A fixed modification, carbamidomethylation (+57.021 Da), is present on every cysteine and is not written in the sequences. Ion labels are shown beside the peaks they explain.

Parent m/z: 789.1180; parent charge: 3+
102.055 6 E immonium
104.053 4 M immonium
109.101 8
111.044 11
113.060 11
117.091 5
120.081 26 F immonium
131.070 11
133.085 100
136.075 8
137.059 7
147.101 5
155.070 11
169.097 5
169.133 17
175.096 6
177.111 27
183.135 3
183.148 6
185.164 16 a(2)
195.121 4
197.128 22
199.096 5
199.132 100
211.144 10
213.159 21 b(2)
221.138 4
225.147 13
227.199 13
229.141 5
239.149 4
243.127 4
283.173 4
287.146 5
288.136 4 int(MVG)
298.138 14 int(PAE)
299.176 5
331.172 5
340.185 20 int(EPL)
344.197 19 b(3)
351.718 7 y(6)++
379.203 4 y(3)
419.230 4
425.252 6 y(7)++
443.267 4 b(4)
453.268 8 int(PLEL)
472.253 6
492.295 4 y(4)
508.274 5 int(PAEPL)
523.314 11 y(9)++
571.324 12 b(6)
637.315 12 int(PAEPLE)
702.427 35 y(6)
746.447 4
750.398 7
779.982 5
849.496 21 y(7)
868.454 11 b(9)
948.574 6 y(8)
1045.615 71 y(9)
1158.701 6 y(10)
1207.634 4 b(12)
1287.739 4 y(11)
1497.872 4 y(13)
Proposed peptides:
#1 LVMVGAPAEPLELPVFPLIFGR (99%)
Calculated mass: 2364.3279 Da; Precursor error: +1.8 ppm; Bonds covered: 13 of 21; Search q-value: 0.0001; Residues whose order the peaks leave open: L1-V2, G5-A6, P7-E9, P10-L11, P17-L18, F20-R22

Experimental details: The sample derives from Arabidopsis thaliana. Peptides were generated by digestion with trypsin. For these measurements the instrument was LTQ and fragmentation was done by HCD.